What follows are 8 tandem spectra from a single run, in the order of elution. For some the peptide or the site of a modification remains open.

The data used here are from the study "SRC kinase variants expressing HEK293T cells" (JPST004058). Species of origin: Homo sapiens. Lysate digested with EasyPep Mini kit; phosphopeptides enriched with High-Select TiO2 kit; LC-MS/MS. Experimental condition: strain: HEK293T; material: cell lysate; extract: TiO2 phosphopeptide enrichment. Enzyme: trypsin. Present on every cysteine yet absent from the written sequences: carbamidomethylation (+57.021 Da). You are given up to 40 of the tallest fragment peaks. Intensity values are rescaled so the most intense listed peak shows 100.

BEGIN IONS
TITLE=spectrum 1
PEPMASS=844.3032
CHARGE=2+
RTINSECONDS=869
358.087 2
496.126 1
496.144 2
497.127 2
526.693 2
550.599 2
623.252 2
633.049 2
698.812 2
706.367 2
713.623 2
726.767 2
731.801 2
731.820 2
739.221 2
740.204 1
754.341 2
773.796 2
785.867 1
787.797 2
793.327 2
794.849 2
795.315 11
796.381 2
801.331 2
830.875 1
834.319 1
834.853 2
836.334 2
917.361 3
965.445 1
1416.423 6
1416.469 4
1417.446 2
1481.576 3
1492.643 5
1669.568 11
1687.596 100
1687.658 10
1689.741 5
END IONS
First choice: HY(+79.97)DQDY(+79.97)YRDPR
P(correct): 0.75
Could also be: HY(+79.97)DQDYY(+79.97)RDPR 0.15
Too few site-determining ions to place the modification firmly.
Peaks accounted for, taking the likeliest candidate:
496.126,b3
706.367,y5
739.221,b5
795.315,precursor-H3PO4++
1416.423,b9
1687.596,precursor

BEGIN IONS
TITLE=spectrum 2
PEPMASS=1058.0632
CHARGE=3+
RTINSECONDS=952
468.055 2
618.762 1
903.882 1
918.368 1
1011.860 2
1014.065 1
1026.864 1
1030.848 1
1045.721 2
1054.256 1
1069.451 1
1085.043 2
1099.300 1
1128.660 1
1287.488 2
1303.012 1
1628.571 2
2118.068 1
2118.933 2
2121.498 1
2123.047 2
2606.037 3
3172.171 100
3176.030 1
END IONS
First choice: unknown

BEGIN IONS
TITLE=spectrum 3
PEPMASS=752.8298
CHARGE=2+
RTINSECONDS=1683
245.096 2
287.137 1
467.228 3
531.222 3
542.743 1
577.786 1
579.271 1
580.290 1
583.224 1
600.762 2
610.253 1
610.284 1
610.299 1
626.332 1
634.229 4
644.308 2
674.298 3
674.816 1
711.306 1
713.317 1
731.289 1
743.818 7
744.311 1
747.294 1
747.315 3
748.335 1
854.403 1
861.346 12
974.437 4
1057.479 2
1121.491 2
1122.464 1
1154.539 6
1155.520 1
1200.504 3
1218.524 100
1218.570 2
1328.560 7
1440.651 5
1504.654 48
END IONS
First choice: TGQPM(+15.99)INLY(+79.97)TDR
P(correct): 0.98
Peaks accounted for:
245.096,int. PM(+15.99)
287.137,b3
467.228,b5-CH4SO
531.222,b5
600.762,y9-H2O++
634.229,y4
644.308,b6
743.818,precursor-H2O++
744.311,precursor-NH3++
747.315,y5
854.403,b8-NH3
861.346,y6
974.437,y7
1057.479,y8-CH4SO
1121.491,y8
1200.504,y9-H2O
1218.524,y9
1328.560,y10-H2O
1504.654,precursor

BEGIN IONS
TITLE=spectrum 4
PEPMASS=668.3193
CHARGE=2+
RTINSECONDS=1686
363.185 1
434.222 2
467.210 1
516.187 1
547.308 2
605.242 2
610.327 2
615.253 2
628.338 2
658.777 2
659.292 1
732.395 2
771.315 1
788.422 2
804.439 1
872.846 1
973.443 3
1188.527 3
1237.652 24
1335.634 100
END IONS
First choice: (-17.03)-QRS(+79.97)LGPSLATDK
P(correct): 0.90
Peaks accounted for:
363.185,y3
434.222,y4
547.308,y5
605.242,b5
771.315,b7-H2O
788.422,y8
804.439,b8-H3PO4
973.443,b9

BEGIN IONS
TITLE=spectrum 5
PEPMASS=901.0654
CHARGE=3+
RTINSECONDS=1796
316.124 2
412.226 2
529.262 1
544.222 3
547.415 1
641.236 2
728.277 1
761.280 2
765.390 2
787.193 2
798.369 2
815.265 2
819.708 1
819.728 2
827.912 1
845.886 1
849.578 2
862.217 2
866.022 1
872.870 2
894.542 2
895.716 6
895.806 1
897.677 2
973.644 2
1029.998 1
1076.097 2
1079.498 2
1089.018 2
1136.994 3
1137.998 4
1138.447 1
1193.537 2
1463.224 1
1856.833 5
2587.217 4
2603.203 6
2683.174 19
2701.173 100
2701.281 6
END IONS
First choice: EDALDDSVSSSSVHAS(+79.97)PLASS(+79.97)PVRK
P(correct): 0.30
Could also be: EDALDDSVSSSS(+79.97)VHASPLASS(+79.97)PVRK 0.10; EDALDDSVSSSSVHAS(+79.97)PLAS(+79.97)SPVRK 0.05; EDALDDSVSSSSVHASPLAS(+79.97)S(+79.97)PVRK 0.05
Too few site-determining ions to place the modification firmly.
Peaks accounted for, taking the likeliest candidate:
544.222,b5
641.236,b6-H2O
728.277,b7-H2O
798.369,y14++
819.708,y23+++
1136.994,y21++
1193.537,y22++
1856.833,y17
2701.173,precursor

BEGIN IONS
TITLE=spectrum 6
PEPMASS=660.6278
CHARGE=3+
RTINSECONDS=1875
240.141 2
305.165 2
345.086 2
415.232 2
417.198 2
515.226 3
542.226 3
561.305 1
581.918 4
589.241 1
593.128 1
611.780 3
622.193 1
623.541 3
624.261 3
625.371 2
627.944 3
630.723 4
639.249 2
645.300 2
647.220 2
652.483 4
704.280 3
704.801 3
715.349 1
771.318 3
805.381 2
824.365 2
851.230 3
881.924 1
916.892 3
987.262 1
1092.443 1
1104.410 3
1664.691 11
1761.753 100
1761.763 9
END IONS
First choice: FAPGLSCVTY(+79.97)AGDKEER
P(correct): 0.85
Peaks accounted for:
345.086,int. TY(+79.97)
515.226,int. PGLSC
561.305,y4
624.261,y10++
704.280,y11++
715.349,y6-H2O
916.892,y16++
1664.691,y14
1761.753,y15

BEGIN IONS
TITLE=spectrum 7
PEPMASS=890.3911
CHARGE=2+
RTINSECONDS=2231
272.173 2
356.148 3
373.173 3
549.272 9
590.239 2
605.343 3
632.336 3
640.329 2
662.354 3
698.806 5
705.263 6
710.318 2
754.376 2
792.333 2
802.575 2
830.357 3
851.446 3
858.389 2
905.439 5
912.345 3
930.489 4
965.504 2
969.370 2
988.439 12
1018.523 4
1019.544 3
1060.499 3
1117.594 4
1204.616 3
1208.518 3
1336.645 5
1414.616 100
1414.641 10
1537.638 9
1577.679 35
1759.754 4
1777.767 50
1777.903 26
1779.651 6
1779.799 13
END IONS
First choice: EIAEEY(+79.97)GGVM(+15.99)VSFPR
P(correct): 0.90
Peaks accounted for:
272.173,y2
605.343,y5
851.446,y7
858.389,precursor-CH4SO++
1208.518,y10
1537.638,y13

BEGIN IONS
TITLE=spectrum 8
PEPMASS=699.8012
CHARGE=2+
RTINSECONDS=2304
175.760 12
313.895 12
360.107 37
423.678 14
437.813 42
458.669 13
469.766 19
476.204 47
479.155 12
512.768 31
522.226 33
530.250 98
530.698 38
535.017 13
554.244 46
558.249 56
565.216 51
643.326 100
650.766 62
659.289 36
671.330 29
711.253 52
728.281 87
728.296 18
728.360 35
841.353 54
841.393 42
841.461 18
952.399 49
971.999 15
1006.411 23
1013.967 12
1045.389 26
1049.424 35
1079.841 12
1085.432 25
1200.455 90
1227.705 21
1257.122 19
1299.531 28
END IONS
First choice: VVDDEIYY(+79.97)FR
P(correct): 0.98
Peaks accounted for:
558.249,b5
565.216,y3
643.326,a6
671.330,b6
711.253,y4-NH3
728.281,y4
841.353,y5
952.399,y6-H2O
1085.432,y7
1200.455,y8
1299.531,y9